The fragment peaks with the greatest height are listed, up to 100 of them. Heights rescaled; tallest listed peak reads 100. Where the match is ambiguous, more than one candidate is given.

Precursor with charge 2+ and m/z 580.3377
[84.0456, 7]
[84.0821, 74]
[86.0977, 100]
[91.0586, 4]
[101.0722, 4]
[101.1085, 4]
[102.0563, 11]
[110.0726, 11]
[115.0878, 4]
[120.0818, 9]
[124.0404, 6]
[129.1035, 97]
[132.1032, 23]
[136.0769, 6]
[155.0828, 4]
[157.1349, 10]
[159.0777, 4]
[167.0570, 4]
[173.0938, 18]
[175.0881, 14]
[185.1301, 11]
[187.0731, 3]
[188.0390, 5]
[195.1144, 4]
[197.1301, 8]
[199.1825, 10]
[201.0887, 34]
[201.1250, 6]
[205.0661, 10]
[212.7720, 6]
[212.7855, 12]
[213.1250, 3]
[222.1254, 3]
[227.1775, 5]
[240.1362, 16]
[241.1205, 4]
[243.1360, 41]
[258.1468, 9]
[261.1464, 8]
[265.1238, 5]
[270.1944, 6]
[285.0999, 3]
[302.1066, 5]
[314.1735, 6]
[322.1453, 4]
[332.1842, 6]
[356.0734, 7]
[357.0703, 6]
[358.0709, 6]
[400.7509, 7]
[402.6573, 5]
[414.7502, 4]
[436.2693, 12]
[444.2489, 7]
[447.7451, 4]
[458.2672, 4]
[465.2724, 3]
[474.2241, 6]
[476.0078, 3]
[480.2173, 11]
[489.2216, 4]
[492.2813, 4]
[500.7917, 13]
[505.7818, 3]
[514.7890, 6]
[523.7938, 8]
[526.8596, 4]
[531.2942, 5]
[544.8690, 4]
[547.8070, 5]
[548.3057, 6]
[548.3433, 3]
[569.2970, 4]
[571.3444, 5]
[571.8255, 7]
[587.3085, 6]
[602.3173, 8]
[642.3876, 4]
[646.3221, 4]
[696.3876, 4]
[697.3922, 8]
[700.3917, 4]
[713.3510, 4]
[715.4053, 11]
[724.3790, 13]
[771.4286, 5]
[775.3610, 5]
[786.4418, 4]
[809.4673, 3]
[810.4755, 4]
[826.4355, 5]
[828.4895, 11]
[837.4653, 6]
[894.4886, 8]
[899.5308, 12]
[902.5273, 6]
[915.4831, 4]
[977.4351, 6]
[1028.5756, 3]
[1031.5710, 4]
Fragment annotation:
* 132.1032 = y1
* 261.1464 = y2
* 332.1842 = y3
* 902.5273 = y8
* 1031.5710 = y9
* 258.1468 = b2
* 474.2241 = b4
* 602.3173 = b5
* 715.4053 = b6
* 828.4895 = b7
* 414.7502 = b7 2+
* 899.5308 = b8
* 1028.5756 = b9
* 514.7890 = b9 2+
* 243.1360 = y2-H2O
* 314.1735 = y3-H2O
* 240.1362 = b2-H2O
* 241.1205 = b2-NH3
* 697.3922 = b6-H2O
* 810.4755 = b7-H2O
* 505.7818 = b9-H2O 2+
* 101.1085 = a1
* 571.8255 = p-NH3 2+
* 458.2672 = internal SEKI
* 84.0456 = imm(E-H2O)
* 84.0821 = imm(K-NH3)
* 86.0977 = imm(L/I)
* 102.0563 = imm(E)
Peptide: KESEKIIAEL (99%)
PTMs: none
Elemental formula: C51H90N12O18
Monoisotopic mass: 1158.6496 Da
Error: +9.7 ppm
Cleavages seen: 8 of 9
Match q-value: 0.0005
Organism: Homo sapiens

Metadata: The sample analysed here came from Homo sapiens. Sample details: strain: HAP1; material: cultured cells; extract: HLA class I immunopeptides (W6/32 immunoprecipitation). Protease: none. Setup: Q Exactive HF, HCD.